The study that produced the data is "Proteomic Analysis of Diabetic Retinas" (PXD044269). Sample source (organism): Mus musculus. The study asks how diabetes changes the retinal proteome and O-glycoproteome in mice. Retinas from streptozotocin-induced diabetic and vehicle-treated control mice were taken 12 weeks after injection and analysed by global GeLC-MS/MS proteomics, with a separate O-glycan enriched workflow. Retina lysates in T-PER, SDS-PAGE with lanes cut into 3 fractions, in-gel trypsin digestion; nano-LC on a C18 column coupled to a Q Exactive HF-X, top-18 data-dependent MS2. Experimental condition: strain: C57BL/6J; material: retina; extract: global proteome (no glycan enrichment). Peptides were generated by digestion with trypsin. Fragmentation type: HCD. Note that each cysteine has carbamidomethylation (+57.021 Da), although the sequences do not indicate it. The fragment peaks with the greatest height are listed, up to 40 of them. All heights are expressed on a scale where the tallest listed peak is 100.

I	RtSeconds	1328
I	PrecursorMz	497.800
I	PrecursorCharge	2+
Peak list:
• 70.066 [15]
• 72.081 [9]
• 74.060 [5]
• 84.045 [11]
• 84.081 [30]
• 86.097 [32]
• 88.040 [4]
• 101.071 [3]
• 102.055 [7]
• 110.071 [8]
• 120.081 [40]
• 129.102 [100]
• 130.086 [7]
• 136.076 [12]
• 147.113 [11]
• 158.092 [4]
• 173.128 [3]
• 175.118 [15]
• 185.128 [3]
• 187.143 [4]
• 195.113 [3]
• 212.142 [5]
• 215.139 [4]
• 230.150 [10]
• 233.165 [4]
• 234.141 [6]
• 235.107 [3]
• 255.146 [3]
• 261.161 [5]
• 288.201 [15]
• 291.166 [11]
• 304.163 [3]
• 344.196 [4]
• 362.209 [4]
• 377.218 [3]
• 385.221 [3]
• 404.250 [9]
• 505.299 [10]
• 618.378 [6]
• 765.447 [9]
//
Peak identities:
147.113,y1
234.141,y2
291.166,y3
404.250,y4
505.299,y5
618.378,y6
765.447,y7
230.150,b2
377.218,b3
129.102,y1-H2O
130.086,y1-NH3
212.142,b2-H2O
74.060,a1
344.196,internal-FLT-H2O
362.209,internal-FLT
84.081,imm(K-NH3)
86.097,imm(L/I)
120.081,imm(F)
Rank 1: TKFLTLGSK (99%)
Elemental formula: C46H79N11O13; Intensity explained: 68%; Bond coverage: 7 of 8; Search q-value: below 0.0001; Source protein: Band 4.1-like protein 2 (Epb41l2, O70318); Protein's organism: Mus musculus; Precursor neutral mass: 993.585 Da